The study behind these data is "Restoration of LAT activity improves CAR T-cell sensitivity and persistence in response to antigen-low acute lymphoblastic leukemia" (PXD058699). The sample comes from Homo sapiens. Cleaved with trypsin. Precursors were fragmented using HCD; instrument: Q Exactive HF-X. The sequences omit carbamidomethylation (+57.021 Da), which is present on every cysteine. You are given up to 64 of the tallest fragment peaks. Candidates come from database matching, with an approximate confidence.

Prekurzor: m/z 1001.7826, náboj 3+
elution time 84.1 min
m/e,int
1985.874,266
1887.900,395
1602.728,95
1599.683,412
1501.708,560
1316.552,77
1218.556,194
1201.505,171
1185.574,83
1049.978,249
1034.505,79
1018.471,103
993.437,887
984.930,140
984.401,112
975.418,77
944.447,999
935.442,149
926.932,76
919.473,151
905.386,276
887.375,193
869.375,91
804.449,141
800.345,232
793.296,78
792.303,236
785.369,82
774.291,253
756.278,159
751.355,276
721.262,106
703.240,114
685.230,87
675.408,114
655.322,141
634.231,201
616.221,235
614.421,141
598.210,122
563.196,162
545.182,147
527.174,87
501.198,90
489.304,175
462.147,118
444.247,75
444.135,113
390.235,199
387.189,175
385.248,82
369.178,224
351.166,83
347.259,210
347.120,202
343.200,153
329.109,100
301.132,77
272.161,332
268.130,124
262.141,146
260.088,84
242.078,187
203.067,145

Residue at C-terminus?
K, lysine.

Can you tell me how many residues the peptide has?
29 residues long.

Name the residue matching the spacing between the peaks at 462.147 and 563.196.
The spacing of 101.049 matches threonine (T), whose residue mass is 101.048.

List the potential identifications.
DSGSDTASAIIPSTTPSVDS(ph)DDESVVKDK (very high)

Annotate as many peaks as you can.
  203.067 b2
  242.078 b3-18
  260.088 b3
  262.141 y2
  272.161 int. SAI
  329.109 b4-18
  343.200 int. VKD
  347.120 b4
  385.248 int. SAII
  387.189 int. PSTT
  390.235 y3
  444.135 b5-18
  462.147 b5
  489.304 y4
  545.182 b6-18
  563.196 b6
  616.221 b7-18
  634.231 b7
  675.408 y6
  721.262 b8
  751.355 y14-98^2
  774.291 b9-18
  792.303 b9
  800.345 y14^2
  804.449 y7
  887.375 b10-18
  905.386 b10
  919.473 y8
  944.447 y18-98^2
  984.930 y18-17^2
  993.437 y18^2
  1018.471 b11
  1034.505 y9
  1049.978 y19^2
  1201.505 y10
  1218.556 y11-98
  1501.708 b16
  1599.683 y14
  1887.900 y18-98
  1985.874 y18